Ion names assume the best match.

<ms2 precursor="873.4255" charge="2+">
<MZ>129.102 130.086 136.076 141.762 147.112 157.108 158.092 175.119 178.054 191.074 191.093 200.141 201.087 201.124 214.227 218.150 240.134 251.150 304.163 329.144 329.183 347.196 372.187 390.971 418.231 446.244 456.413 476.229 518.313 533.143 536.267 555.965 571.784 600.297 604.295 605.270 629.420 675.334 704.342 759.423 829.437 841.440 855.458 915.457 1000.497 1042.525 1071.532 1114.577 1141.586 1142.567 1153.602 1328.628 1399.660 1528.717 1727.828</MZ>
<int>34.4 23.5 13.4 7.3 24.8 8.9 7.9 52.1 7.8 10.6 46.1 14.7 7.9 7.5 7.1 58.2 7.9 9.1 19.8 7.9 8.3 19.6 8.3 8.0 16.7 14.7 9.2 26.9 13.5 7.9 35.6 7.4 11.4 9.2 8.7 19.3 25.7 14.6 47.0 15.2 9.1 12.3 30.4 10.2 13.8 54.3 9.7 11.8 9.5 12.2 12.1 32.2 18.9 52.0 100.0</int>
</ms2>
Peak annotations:
ion	m/z
y1 +K	147.112
y2 +A	218.150
y3 +E	347.196
y4 +A	418.231
y6 +GE	604.295
y7 +A	675.334
y12	1042.525
y13 +V	1141.586
b4	476.229
b5 +E	605.270
b6 +V	704.342
b10	1000.497
b11 +A	1071.532
b11++	536.267
b12 +A	1142.567
b12++	571.784
b13++ +G	600.297
b14 +E	1328.628
b15 +A	1399.660
b16 +E	1528.717
y1-H2O	129.102
y1-NH3	130.086
y2-H2O	200.141
y2-NH3	201.124
y3-H2O	329.183
a12	1114.577
internal EA	201.087
Likeliest peptide: RFGDEVPAGAAAGEAEAK - 99%
Mods: none
Chemical formula: C74H116N22O27
Theoretical neutral mass: 1744.8380 Da
Error: -0.9 ppm
Matched intensity: 55%
Bond coverage: 11 of 17
Organism: Streptomyces rimosus
Order not shown by the fragments: R1-D4, P7-A10

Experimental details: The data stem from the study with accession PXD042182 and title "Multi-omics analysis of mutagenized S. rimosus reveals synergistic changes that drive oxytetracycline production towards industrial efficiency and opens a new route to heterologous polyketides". The biological material was derived from Streptomyces rimosus subsp. rimosus. Sample details: material: cells. The peptides result from digestion with trypsin. Acquisition was done on Q Exactive HF. The software merged each recognised isotope cluster into one peak at charge 1.